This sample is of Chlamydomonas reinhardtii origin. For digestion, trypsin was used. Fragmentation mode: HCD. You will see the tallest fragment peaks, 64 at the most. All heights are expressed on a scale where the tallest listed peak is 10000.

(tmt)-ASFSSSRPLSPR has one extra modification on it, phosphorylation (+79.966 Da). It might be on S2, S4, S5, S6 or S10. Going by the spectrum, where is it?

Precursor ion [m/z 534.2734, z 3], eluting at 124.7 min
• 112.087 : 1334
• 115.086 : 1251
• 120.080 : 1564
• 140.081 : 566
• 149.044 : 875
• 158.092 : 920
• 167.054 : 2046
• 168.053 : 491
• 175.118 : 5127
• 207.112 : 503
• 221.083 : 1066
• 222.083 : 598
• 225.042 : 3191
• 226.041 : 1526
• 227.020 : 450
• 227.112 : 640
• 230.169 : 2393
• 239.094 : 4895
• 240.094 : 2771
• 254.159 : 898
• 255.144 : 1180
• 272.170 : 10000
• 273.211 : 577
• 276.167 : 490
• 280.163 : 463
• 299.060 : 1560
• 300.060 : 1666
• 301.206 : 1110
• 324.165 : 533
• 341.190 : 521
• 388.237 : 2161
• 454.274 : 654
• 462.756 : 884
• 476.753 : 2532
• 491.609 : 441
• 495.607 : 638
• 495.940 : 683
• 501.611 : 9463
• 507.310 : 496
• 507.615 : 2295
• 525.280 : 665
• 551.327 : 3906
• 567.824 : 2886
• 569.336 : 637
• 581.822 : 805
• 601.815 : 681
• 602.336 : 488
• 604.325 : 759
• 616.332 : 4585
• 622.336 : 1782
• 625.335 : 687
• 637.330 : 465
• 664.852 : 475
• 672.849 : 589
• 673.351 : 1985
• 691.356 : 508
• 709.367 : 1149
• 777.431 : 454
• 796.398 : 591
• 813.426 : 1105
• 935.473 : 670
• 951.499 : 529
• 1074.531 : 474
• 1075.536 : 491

The modification sits at S10, so the peptide is (tmt)-ASFSSSRPLS(ph)PR. b7++ at 476.753, b8++ at 525.280 and b9++ at 581.822 will fit S10 but will not fit S6. b7++ at 476.753, b9++ at 581.822 and b5+ at 709.367 will fit S10 but will not fit S5. Putting the modification on S10 matches b7++ at 476.753, b4+ at 622.336 and b5+ at 709.367; putting it on S4 does not.

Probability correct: 0.99
Fragment matches: 272.170 is y2+, 501.611 is parent-H3PO4+++, 175.118 is y1+, 616.332 is b10-H3PO4++, 551.327 is y5-H3PO4+, 476.753 is b7++, 230.169 is cleaved tag, 388.237 is b2+, 622.336 is b4+, 120.080 is imm. F, 112.087 is imm. R-NH3, 255.144 is y2-NH3+, 709.367 is b5+, 301.206 is b1+, 158.092 is y1-NH3+, 254.159 is y2-H2O+, 581.822 is b9++, 604.325 is b4-H2O+, 601.815 is y11-H3PO4++, 935.473 is b7-NH3+, 525.280 is b8++, 454.274 is y4-H3PO4+, 796.398 is b6+, 273.211 is a1+, 341.190 is y3-H3PO4+, 691.356 is b5-H2O+, 507.310 is a3+, 276.167 is y5-H3PO4++, 664.852 is b11-H3PO4++